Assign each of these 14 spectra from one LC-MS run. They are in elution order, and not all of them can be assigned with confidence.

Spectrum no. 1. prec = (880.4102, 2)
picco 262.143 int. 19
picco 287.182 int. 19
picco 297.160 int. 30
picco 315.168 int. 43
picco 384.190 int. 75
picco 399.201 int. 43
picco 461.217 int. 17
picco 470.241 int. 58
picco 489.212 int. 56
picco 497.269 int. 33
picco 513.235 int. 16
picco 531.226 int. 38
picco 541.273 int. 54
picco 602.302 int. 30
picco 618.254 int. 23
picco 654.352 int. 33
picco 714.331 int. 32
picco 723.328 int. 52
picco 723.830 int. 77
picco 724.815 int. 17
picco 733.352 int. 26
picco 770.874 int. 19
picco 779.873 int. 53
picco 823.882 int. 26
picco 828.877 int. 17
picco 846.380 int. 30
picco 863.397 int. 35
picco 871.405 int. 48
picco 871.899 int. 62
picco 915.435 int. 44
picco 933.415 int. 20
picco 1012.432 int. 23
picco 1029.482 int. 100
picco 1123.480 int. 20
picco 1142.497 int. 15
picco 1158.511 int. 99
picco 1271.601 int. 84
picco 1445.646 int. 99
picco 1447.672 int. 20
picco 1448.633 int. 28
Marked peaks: y2 262.14; y3 399.20; y4 470.24; y5 541.27; y6 654.35; y8 915.44; y9 1029.48; y10 1158.51; y11 1271.60; y12 1445.65; y12++ 723.33; y13++ 779.87; b3 315.17; b4 489.21; b5 602.30; y9-NH3 1012.43; y12-H2O++ 714.33; y13-H2O++ 770.87; b3-H2O 297.16; a4 461.22; precursor-H2O++ 871.41; precursor-NH3++ 871.90; internal C(+71.04)IEN 531.23; y12++ isotope 723.83
Rank 1: NSLC(+71.04)IENSC(+71.04)IAAHDK
Confidence in the match: firm
Precursor error: +1.7 ppm
Bond coverage: 11 of 14
Protein's organism: Homo sapiens
Precursor neutral mass: 1758.806 Da

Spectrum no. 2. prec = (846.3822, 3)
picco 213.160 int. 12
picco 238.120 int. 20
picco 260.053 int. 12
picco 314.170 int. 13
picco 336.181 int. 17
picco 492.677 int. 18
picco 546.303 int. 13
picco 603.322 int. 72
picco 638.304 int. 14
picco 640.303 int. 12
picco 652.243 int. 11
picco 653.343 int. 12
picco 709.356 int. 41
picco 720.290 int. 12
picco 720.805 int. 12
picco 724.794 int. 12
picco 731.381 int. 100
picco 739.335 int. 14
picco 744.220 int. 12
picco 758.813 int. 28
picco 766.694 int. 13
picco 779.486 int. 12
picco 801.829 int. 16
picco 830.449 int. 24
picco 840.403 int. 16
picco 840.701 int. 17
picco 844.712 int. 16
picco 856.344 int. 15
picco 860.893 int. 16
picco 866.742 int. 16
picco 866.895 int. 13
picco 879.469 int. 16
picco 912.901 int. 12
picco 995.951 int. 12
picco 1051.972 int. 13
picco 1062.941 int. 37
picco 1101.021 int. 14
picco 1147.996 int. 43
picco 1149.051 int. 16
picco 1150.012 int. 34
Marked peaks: y5 546.30; y6 603.32; y7 731.38; y8 830.45; y19++ 1062.94; y21++ 1148.00; b3 314.17; precursor-NH3+++ 840.70
Rank 1: LEAVTSNHDGGC(+71.04)DC(+71.04)YVQGSVANR
Confidence in the match: good
Precursor error: +7.0 ppm
Bond coverage: 7 of 22
Protein's organism: Homo sapiens
Precursor neutral mass: 2536.125 Da

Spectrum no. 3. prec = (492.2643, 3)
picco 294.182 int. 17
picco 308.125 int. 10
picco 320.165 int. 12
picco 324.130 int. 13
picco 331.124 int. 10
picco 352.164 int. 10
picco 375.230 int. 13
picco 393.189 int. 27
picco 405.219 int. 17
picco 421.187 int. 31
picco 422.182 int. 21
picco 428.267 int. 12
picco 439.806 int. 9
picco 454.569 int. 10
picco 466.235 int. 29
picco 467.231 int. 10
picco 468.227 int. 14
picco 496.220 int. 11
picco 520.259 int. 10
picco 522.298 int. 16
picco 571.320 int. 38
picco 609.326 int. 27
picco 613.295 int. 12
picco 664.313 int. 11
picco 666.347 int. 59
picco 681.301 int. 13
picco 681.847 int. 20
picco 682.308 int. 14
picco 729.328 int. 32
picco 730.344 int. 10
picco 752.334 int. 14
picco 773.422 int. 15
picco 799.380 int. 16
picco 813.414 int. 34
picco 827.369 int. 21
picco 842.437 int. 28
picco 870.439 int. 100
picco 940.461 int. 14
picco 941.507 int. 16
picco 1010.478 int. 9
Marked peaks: y2 294.18; y7 842.44; y8 941.51; y12+++ 454.57; b9 940.46; y3-NH3 405.22
Rank 1: LPADHVSGYLQFK
Confidence in the match: good
Precursor error: +6.4 ppm
Bond coverage: 5 of 12
Protein's organism: Homo sapiens
Precursor neutral mass: 1473.771 Da

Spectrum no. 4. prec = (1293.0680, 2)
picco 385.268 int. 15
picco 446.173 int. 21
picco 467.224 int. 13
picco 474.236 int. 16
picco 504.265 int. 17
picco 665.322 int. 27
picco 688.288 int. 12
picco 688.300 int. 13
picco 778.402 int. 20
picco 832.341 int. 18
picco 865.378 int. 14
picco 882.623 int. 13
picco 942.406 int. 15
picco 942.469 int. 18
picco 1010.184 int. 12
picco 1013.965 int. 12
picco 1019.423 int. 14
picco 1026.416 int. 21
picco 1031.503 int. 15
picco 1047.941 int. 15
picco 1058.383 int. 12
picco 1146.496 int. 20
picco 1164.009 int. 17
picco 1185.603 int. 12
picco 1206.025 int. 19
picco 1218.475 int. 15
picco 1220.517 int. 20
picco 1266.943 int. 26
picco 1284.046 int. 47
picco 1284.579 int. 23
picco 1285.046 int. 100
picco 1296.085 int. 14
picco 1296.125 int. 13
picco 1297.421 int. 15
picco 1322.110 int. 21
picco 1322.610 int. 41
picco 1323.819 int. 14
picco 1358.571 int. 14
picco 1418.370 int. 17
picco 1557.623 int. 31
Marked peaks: y5 665.32; y6 778.40; y19++ 1164.01; b6 688.30; b10 1218.48; b13 1557.62; precursor-H2O++ 1284.05
Rank 1: EEGLMQNC(+71.04)NQMHASYLFQQDK
Confidence in the match: good
Precursor error: +2.7 ppm
Bond coverage: 6 of 20
Protein's organism: Homo sapiens
Precursor neutral mass: 2584.121 Da

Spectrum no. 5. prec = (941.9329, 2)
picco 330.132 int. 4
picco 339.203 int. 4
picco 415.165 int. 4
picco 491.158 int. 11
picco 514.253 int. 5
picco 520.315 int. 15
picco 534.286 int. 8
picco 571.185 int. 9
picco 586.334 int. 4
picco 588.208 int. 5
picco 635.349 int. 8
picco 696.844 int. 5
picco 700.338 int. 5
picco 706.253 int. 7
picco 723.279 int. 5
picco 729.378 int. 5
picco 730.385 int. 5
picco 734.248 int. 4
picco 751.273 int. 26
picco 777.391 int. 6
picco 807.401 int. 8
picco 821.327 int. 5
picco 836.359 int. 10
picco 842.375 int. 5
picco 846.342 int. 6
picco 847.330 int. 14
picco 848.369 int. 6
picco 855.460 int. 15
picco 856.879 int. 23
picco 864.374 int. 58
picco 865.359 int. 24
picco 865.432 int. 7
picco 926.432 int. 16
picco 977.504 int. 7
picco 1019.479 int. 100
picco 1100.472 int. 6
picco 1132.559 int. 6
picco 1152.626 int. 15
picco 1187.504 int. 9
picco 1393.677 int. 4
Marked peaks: y4 520.32; y5 635.35; y15++ 856.88; b4 339.20; b8 842.38; y15-NH3++ 848.37
Rank 1: GLPAMDEQSMTSDPYIK
Confidence in the match: good
Precursor error: +1.3 ppm
Bond coverage: 5 of 16
Protein's organism: Homo sapiens
Precursor neutral mass: 1881.851 Da
Likely also present: SC(+71.04)DNPYIPNGDYSPLR, charge 2, m/z 941.43; its peaks: b4 491.16; b5 588.21; b6 751.27; y7 807.40

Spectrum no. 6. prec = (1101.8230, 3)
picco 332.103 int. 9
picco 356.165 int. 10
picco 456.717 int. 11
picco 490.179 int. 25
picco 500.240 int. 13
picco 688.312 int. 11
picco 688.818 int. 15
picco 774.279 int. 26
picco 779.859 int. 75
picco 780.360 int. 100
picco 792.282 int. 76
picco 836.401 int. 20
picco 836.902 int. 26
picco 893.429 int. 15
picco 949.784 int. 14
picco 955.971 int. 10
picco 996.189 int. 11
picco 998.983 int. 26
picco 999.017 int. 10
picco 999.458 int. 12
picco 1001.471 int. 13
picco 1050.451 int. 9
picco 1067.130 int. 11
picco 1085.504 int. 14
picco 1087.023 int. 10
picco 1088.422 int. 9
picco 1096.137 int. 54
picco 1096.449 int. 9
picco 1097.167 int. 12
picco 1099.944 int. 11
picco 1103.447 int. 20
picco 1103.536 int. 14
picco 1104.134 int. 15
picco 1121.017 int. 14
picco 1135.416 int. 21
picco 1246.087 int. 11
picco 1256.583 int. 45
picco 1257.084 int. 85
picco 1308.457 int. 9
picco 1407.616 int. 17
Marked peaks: y7++ 456.72; y8 999.46; y8++ 500.24; y13++ 779.86; y14++ 836.40; y15++ 893.43; y18++ 1085.50; y19++ 1121.02; y21++ 1256.58; y23++ 1407.62; b5 490.18; b7 792.28; b11 1308.46; b7-H2O 774.28; precursor-NH3+++ 1096.14; y13++ isotope 780.36; y14++ isotope 836.90; y21++ isotope 1257.08
Rank 1: GTSEDC(+71.04)QPC(+71.04)AC(+71.04)PLNIPSNNFSPTC(+71.04)HLDR
Confidence in the match: good
Precursor error: +7.8 ppm
Bond coverage: 10 of 27
Protein's organism: Homo sapiens
Precursor neutral mass: 3302.447 Da

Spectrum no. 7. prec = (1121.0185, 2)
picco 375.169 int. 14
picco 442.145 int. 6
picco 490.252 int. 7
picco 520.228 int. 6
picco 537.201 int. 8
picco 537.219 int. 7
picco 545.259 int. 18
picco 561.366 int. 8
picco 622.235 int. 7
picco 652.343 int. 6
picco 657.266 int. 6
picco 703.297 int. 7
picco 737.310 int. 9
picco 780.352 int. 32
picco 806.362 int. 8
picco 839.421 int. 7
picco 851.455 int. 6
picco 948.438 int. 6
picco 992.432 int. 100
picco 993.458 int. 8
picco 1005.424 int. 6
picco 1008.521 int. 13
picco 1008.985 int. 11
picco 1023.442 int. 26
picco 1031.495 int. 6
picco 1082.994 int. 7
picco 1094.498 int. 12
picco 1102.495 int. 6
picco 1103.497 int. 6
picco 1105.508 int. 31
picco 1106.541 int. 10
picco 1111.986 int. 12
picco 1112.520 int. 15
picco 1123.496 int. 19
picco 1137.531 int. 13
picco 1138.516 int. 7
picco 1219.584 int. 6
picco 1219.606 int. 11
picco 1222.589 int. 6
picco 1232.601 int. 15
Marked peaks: y4 520.23; y6 780.35; y8 992.43; y9 1105.51; b5 537.20; b7 737.31; b10 1023.44; b10-H2O 1005.42; b12-NH3 1232.60; precursor-NH3++ 1112.52; internal SC(+71.04)I 375.17
Rank 1: STSSC(+71.04)ISTNALLPDPYESER
Confidence in the match: good
Precursor error: -1.9 ppm
Bond coverage: 7 of 19
Protein's organism: Homo sapiens
Precursor neutral mass: 2240.022 Da

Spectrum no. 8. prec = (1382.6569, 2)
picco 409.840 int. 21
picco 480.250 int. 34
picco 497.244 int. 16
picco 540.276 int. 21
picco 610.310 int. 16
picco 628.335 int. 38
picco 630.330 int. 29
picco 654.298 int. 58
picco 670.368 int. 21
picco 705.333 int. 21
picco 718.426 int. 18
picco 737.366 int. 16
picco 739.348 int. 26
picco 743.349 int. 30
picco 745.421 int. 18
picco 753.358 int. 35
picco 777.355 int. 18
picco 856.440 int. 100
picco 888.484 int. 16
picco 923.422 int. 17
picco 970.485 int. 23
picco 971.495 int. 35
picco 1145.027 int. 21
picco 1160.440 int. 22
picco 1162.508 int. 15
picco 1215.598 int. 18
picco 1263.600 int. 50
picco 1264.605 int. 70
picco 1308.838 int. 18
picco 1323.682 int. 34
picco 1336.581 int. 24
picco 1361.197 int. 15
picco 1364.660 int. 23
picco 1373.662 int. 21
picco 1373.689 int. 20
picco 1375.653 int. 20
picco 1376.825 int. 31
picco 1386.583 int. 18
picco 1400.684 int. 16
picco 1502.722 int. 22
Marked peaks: y4 480.25; y5 654.30; y6 753.36; y11 1263.60; y12 1364.66; b6 628.34; b8 856.44; b9 970.49; b13 1400.68; b6-H2O 610.31; b7-H2O 739.35; precursor-H2O++ 1373.66; y11 isotope 1264.61
Rank 1: IDATQVEVNPFGETPEGQVVC(+71.04)FDAK
Confidence in the match: good
Precursor error: -2.5 ppm
Bond coverage: 8 of 24
Protein's organism: Homo sapiens
Precursor neutral mass: 2763.299 Da

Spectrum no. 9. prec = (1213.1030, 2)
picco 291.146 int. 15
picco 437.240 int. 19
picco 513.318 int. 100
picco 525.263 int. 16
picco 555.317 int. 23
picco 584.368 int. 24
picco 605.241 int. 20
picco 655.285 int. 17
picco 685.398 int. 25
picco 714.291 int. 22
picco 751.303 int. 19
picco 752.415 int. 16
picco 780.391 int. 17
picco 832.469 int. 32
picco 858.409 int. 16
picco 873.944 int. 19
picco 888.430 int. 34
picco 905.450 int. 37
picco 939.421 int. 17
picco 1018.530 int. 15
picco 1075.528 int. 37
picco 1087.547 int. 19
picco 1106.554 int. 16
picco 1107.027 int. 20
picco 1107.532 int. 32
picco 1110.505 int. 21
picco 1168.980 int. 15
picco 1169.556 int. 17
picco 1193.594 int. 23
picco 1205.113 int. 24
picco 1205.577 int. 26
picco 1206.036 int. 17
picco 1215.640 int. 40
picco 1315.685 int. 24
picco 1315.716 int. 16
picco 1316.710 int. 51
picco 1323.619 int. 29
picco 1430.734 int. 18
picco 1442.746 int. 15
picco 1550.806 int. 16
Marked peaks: y5 513.32; y7 685.40; y8 832.47; y13 1315.69; y14 1430.73; y21++ 1107.03; b5 555.32; b10 1110.51; y21++ isotope 1107.53
Rank 1: VLLNDGGYYDPETGVFTAPLAGR
Confidence in the match: good
Precursor error: -1.9 ppm
Bond coverage: 7 of 22
Protein's organism: Homo sapiens
Precursor neutral mass: 2424.191 Da

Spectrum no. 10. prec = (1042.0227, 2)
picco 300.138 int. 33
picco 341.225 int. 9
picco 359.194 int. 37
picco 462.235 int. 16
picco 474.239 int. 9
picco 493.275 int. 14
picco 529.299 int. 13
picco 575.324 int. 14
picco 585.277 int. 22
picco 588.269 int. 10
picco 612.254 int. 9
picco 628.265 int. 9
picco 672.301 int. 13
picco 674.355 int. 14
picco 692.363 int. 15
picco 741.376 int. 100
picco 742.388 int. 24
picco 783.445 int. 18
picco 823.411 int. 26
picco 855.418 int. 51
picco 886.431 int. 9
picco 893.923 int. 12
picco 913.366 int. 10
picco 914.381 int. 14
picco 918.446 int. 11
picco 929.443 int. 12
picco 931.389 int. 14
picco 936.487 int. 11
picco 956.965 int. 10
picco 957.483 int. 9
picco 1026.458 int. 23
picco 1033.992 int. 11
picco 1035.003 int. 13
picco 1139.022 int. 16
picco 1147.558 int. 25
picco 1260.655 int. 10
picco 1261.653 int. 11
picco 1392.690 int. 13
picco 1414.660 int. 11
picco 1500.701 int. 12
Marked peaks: y3 462.24; y4 575.32; y7 918.45; y9 1147.56; y10 1260.66; y16++ 956.97; b4 341.23; b6 529.30; b7 692.36; b8 823.41; b9 936.49; b7-H2O 674.36; internal IGST 359.19; internal MLTQ 474.24; y10 isotope 1261.65
Rank 1: AVIGSTYMLTQDEVLWEK
Confidence in the match: firm
Precursor error: -1.7 ppm
Bond coverage: 9 of 17
Protein's organism: Homo sapiens
Precursor neutral mass: 2082.031 Da

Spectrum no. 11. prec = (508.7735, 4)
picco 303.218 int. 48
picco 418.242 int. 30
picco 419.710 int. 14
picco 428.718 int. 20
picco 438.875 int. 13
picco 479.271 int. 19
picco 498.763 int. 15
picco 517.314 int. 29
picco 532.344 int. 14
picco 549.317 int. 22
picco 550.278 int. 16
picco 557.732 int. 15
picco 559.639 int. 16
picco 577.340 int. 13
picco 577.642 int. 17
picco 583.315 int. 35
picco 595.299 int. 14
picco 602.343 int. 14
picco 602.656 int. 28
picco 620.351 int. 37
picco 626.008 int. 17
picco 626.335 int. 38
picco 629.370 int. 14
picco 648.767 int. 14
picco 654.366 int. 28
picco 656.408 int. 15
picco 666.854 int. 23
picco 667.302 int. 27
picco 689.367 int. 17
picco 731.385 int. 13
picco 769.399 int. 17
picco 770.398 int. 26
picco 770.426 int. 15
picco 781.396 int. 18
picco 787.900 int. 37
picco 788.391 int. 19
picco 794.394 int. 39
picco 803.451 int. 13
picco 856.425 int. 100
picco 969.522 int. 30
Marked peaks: y2 303.22; y3 418.24; y4 517.31; y5 654.37; y6 769.40; y7 856.43; y7++ 428.72; y8 969.52; y13++ 770.43; y14+++ 559.64; y15+++ 583.32; y17+++ 626.01; b7 550.28; y7-H2O++ 419.71
Rank 1: GVAGAHGLLC(+71.04)LLSDHVDKR
Confidence in the match: firm
Precursor error: -1.7 ppm
Bond coverage: 12 of 18
Protein's organism: Homo sapiens
Precursor neutral mass: 2031.065 Da

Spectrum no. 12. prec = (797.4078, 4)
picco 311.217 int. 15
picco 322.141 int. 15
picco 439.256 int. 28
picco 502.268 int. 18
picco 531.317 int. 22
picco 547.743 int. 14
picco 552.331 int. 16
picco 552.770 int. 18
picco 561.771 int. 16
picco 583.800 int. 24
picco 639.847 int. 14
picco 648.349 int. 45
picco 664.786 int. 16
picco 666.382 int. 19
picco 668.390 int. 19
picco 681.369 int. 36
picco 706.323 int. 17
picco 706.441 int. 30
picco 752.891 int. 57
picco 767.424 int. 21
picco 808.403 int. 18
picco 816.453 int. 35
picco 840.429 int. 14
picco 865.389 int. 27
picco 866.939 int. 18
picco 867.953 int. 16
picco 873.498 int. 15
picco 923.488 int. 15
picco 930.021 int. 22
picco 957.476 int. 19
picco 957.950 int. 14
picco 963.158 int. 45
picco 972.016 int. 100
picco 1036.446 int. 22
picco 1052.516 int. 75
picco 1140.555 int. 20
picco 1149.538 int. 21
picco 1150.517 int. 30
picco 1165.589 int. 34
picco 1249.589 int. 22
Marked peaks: y11++ 666.38; y14++ 816.45; y16++ 930.02; y24+++ 963.16; b8++ 547.74; b10++ 664.79
Rank 1: WIQEHPEC(+71.04)AYNLVNSPHLKPAWVLDR
Confidence in the match: tentative
Precursor neutral mass: 3185.602 Da

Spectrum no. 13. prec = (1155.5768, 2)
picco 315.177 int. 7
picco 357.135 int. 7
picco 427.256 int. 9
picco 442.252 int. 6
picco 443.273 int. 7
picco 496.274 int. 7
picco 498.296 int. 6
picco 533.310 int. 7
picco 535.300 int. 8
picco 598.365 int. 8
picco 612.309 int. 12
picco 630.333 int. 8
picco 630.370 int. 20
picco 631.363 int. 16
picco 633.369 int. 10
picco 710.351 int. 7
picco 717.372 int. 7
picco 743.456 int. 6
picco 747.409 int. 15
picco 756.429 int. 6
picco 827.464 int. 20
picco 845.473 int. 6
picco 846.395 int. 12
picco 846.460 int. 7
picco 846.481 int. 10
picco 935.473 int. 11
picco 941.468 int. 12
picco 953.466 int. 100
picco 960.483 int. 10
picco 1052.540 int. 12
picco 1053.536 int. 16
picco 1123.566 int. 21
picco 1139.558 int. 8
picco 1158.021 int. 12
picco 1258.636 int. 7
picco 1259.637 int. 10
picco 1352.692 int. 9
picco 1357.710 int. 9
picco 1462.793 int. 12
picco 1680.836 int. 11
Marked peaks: y4 535.30; y7 953.47; y8 1052.54; y9 1123.57; y14 1680.84; b5 630.33; b7 846.40; b11 1258.64; b12 1357.71; y18-H2O++ 1053.54; b5-H2O 612.31; b8-H2O 941.47; b11 isotope 1259.64
Rank 1: WTQTLSELDLAVPFC(+71.04)VNFR
Confidence in the match: good
Precursor error: -5.4 ppm
Bond coverage: 6 of 18
Protein's organism: Homo sapiens
Precursor neutral mass: 2309.139 Da
Likely also present: VLVDVATFPVYTMGAIPIVC(+71.04)K, charge 2, m/z 1154.13; its peaks: b4 427.26; y4 533.31; y5 630.37; y13 1462.79

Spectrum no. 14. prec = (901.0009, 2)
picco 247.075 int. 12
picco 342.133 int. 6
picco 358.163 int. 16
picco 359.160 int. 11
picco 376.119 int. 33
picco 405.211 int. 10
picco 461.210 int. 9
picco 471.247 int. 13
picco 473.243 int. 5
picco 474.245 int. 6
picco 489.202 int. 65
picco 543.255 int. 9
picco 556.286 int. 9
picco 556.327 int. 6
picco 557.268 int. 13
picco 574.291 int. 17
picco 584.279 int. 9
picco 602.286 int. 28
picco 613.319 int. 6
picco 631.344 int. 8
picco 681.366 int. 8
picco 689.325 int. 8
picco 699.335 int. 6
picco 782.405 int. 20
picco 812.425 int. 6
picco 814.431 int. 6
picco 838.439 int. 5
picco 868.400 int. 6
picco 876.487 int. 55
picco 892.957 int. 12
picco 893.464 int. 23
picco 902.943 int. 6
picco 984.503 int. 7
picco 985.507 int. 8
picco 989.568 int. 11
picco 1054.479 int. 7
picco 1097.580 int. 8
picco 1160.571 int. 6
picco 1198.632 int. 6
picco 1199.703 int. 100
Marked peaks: y7 876.49; y8 989.57; y10 1199.70; b2 247.08; b3 376.12; b4 489.20; b5 602.29; b6 699.34; b7 812.43; b5-H2O 584.28; a4 461.21; a5 574.29; internal DEL 358.16; internal DELL 471.25
Rank 1: MDELLPLIPVLEQYK
Confidence in the match: firm
Precursor error: +7.2 ppm
Bond coverage: 7 of 14
Protein's organism: Homo sapiens
Precursor neutral mass: 1799.987 Da

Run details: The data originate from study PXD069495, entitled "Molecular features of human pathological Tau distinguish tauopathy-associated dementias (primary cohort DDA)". The sample was taken from Homo sapiens. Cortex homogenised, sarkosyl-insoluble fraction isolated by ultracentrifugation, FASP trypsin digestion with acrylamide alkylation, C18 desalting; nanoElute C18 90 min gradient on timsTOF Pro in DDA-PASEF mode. Sample conditions: material: cerebral cortex; clinical group: Alzheimer disease; extract: sarkosyl-insoluble fraction. Digestion protease: trypsin. Instrument: timsTOF Pro.